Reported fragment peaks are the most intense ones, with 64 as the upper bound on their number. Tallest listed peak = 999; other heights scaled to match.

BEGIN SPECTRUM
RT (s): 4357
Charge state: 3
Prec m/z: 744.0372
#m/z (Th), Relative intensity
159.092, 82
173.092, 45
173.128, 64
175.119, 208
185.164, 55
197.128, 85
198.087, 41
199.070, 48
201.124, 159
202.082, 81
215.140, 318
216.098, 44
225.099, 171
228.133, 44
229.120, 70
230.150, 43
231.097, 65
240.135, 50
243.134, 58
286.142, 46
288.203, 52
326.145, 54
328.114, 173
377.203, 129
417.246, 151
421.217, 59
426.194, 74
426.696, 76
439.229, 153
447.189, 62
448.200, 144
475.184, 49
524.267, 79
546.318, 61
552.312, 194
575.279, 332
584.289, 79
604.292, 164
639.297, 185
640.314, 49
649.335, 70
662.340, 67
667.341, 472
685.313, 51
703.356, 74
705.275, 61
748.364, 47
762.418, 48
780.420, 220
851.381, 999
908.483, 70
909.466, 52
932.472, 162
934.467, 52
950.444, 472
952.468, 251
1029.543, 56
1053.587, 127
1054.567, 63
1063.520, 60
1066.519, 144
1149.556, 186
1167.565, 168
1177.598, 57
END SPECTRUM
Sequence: HSTIIDIGDNTIVPDDFTEK
Confidence in the match: 99%
Monoisotopic mass: 2229.0801 Da
Bond coverage: 14 of 19
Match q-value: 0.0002
Measured neutral mass: 2229.090 Da
Order not fixed by the main ion series: H1-S2, G8-D9, P14-D15, T18-K20
Peaks accounted for: y3 377.203 | y4 524.267 | y5 639.297 | y7 851.381 | y7^2+ 426.194 | y8 950.444 | y9 1063.520 | b2 225.099 | b3 326.145 | b4 439.229 | b5 552.312 | b6 667.341 | b7 780.420 | b9 952.468 | b10 1066.519 | b11 1167.565 | b11^2+ 584.289 | b4-H2O 421.217 | b6-H2O 649.335 | b7-H2O 762.418 | b9-H2O 934.467 | b11-H2O 1149.556 | b11-H2O^2+ 575.279 | VP internal 197.128 | NT-H2O internal 198.087 | ID-CO internal 201.124 | TI internal 215.140 | NT internal 216.098 | ID internal 229.120 | TE internal 231.097 | DIG internal 286.142 | PDD internal 328.114 | PDDF internal 475.184 | PDDFTE internal 705.275 | y7^2+ 13C 426.696

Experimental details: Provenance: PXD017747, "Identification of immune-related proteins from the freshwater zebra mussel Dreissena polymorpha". Taxon: Dreissena polymorpha. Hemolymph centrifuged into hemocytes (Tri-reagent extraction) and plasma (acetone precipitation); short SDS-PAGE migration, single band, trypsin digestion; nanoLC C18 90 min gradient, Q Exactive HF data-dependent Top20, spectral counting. Proteins were subjected to digestion with trypsin. Data acquired on Q Exactive HF.